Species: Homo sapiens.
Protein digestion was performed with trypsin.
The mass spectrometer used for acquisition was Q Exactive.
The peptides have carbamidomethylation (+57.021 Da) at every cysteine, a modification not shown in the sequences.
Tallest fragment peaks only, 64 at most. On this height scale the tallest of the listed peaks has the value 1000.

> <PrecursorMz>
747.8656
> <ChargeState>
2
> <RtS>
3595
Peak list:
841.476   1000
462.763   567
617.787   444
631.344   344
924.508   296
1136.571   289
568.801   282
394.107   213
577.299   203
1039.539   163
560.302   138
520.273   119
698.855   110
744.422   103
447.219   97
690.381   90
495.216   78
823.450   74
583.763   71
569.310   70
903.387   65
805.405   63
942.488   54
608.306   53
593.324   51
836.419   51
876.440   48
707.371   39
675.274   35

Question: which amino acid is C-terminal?
K, lysine.

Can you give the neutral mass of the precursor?
1493.717 Da, from (m/z − 1.00728) × 2.

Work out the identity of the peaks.
447.22: y4+, 462.76: y9-H3PO4++, 520.27: y10-H3PO4++, 560.30: y5+, 568.80: y11-H3PO4++, 617.79: y11++, 631.34: y6+, 675.27: int. PDT(+79.97)PLA, 744.42: y7+, 841.48: y8+, 924.51: y9-H3PO4+, 1039.54: y10-H3PO4+

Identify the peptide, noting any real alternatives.
LFPDT(+79.97)PLALDANK
ID confidence: 99%

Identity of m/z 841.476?
The peak at m/z 841.476 belongs to y8+, i.e. the last 8 residues (PLALDANK), charge 1+.